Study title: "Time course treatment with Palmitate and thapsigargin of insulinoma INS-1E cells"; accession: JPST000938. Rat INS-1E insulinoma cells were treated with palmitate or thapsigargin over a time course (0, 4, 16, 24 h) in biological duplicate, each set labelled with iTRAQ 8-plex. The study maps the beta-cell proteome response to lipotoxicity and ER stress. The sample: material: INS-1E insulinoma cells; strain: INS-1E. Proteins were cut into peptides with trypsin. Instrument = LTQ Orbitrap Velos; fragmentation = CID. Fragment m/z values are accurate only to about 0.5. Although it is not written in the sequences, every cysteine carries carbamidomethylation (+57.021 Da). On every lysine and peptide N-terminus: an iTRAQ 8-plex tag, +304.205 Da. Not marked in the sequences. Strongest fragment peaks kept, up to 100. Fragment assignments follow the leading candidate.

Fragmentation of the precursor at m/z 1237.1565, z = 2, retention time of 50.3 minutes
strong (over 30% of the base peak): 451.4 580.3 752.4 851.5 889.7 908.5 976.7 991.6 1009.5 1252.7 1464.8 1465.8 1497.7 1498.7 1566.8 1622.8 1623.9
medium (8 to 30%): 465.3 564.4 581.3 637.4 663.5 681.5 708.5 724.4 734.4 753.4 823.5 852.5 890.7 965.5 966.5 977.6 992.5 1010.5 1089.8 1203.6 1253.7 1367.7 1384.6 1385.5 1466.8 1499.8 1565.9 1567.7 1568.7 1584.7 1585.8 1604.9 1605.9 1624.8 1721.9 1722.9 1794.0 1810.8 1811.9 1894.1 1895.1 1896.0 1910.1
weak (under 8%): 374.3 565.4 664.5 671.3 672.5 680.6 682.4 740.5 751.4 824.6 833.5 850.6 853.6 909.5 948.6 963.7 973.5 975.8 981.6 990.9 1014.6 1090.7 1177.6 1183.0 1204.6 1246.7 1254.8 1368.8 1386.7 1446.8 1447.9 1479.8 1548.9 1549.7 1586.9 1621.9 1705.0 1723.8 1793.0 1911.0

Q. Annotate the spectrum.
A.
| m/z | ion |
|---|---|
| 1464.8 | y10 |
| 851.5 | b5 |
| 580.3 | b2 |
| 1465.8 | y10 M+1 |
| 752.4 | b4 |
| 1622.8 | y12 |
| 1009.5 | b7 |
| 991.6 | b7-H2O |
| 976.7 | y6 |
| 1623.9 | y12 M+1 |
| 1497.7 | b11 |
| 1252.7 | y8 |
| 889.7 | y5 |
| 1498.7 | b11 M+1 |
| 1566.8 | b12-H2O |
| 908.5 | b6 |
| 451.4 | y1 |
| 852.5 | b5 M+1 |
| 1895.1 | y15 M+1 |
| 1567.7 | b12-H2O M+1 |
| 1584.7 | b12 |
| 1253.7 | y8 M+1 |
| 1010.5 | b7 M+1 |
| 890.7 | y5 M+1 |
| 1384.6 | b10 |
| 681.5 | b3 |
| 1894.1 | y15 |
| 977.6 | y6 M+1 |
| 992.5 | b7-H2O M+1 |
| 663.5 | y3 |
| 823.5 | a5 |
| 1721.9 | y13 |
| 1203.6 | b9-H2O |
| 1722.9 | y13 M+1 |
| 1565.9 | y11 |
| 1585.8 | b12 M+1 |
| 1385.5 | b10 M+1 |
| 724.4 | a4 |
| 1089.8 | y7 |
| 753.4 | b4 M+1 |
| 581.3 | b2 M+1 |
| 734.4 | b4-H2O |
| 1367.7 | y9 |
| 1605.9 | y12-NH3 |
| 1910.1 | b15 |
| 564.4 | y2 |
| 1604.9 | y12-H2O |
| 1794.0 | y14 M+1 |
| 465.3 | b1 |
| 1811.9 | b14 M+1 |
| 1810.8 | b14 |
| 1793.0 | y14 |
| 1911.0 | b15 M+1 |
| 981.6 | a7 |
| 1548.9 | y11-NH3 |
| 1479.8 | b11-H2O |
| 909.5 | b6 M+1 |
| 833.5 | b5-H2O |
| 1447.9 | y10-NH3 |
| 682.4 | b3 M+1 |
| 1090.7 | y7 M+1 |
| 1549.7 | y11-NH3 M+1 |
| 1705.0 | y13-NH3 |
| 1446.8 | y10-H2O |
| 1204.6 | b9-H2O M+1 |
| 1368.8 | y9 M+1 |
| 664.5 | y3 M+1 |

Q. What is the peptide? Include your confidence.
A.
- CDTAVGTPDYISPEVLK | 99%

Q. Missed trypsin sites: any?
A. No missed sites.

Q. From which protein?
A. Rho-associated protein kinase 1 (Rock1, Q63644, Rattus norvegicus), residues 231 to 247; the same sequence is also encoded elsewhere (other genes: 1).

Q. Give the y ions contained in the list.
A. y1, y2, y3, y5, y6, y7, y8, y9, y10, y11, y12, y13, y14 and y15.

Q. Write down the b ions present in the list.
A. b1, b2, b3, b4, b5, b6, b7, b10, b11, b12, b14 and b15.